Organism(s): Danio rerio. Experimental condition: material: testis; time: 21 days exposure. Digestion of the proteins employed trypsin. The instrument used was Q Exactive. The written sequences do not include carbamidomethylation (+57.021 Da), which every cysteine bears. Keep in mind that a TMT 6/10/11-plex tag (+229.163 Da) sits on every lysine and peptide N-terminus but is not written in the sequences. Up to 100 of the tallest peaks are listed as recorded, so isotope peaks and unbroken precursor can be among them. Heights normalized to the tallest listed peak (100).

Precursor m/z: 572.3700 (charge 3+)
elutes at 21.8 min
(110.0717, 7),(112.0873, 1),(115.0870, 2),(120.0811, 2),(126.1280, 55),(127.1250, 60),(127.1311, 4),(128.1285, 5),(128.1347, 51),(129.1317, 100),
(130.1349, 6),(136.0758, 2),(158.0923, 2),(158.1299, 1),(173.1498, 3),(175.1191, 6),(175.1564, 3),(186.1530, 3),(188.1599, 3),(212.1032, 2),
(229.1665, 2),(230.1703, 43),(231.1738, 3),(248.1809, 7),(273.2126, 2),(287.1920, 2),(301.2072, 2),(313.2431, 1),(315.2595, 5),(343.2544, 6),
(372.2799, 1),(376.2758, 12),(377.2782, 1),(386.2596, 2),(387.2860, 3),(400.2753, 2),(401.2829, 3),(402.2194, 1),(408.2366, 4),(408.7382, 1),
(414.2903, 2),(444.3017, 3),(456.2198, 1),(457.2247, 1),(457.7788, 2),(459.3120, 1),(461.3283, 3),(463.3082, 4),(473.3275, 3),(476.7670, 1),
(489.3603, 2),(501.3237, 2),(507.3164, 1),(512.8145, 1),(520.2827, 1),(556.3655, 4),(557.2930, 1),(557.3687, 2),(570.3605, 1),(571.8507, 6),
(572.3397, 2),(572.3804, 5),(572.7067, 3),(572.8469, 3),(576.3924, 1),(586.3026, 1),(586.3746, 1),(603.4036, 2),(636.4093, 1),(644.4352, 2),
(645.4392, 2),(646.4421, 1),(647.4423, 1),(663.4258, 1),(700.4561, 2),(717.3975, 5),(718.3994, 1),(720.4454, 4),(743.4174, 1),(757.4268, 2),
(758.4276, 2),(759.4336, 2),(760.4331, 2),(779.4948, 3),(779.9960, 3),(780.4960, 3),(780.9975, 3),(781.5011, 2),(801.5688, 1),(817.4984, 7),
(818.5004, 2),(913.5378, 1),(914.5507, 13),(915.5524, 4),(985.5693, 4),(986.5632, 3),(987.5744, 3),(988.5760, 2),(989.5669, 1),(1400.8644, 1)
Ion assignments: {"126.1280": "tag reporter", "127.1250": "tag reporter", "127.1311": "tag reporter", "128.1285": "tag reporter", "128.1347": "tag reporter", "129.1317": "tag reporter", "130.1349": "tag reporter", "230.1703": "tag ion", "231.1738": "tag ion isotope", "315.2595": "a1", "343.2544": "b1", "376.2758": "y1", "377.2782": "y1 isotope", "401.2829": "b3++", "444.3017": "b2", "457.7788": "y7++", "463.3082": "y2", "556.3655": "int(TKP)", "557.3687": "int(TKP) isotope", "570.3605": "b7++", "576.3924": "y3", "636.4093": "y8++", "663.4258": "y4", "720.4454": "y5", "817.4984": "y6", "818.5004": "y6 isotope", "914.5507": "y7", "915.5524": "y7 isotope"}
Assignment: LTKPPGSLSK
Conf.: 99%
Monoisotopic mass: 1714.0961 Da | Mass error: -4.6 ppm | Explained intensity: 71% | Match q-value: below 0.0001 | Neutral mass: 1714.088 Da